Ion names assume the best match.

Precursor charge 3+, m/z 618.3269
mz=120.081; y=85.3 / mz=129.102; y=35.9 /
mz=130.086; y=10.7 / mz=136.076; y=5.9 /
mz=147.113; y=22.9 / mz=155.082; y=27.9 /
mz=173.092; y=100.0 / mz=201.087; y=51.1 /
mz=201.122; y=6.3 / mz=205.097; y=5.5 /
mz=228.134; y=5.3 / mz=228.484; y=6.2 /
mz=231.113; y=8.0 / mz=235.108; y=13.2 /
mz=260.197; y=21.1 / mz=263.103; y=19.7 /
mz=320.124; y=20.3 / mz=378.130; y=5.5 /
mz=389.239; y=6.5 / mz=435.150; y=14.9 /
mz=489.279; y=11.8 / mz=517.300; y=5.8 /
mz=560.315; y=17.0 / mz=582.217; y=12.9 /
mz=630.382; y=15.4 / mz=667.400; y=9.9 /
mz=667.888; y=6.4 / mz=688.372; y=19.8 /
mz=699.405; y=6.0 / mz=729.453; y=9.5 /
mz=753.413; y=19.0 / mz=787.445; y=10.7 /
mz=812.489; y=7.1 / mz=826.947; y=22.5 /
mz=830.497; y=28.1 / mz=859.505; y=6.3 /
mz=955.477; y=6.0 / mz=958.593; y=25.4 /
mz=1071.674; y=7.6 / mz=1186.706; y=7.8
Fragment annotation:
y1 +K	147.113
y2 +I	260.197
y3 +E	389.239
y4 +Q	517.300
y5 +L	630.382
y6 +V	729.453
y7 +T	830.497
y8 +K	958.593
y9 +I	1071.674
y10 +D	1186.706
y13^2 +GDF	753.413
y14^2 +F	826.947
b2 +AE	201.087
y1-H2O	129.102
y1-NH3	130.086
y7-H2O	812.489
a2	173.092
internal TV	201.122
internal FG	205.097
internal DF-CO	235.108
internal DF	263.103
internal FGD	320.124
internal DFD	378.130
internal GDFD	435.150
imm. F	120.081
Peptide: AEFGDFDIKTVLQEIK (prob. 99%)
Mods: none | Chemical formula: C85H133N19O27 | Calculated monoisotopic mass: 1851.9618 Da | Backbone bonds with an ion: 12 of 15 | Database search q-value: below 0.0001 | From protein: PHD finger protein 6 (PHF6, Q8IWS0) | Organism: Homo sapiens

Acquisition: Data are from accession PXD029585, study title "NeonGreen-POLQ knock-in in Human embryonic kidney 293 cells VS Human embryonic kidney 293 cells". The biological material was derived from Homo sapiens. The protease used was trypsin. The instrument was Orbitrap Exploris 480, and the fragmentation method was HCD.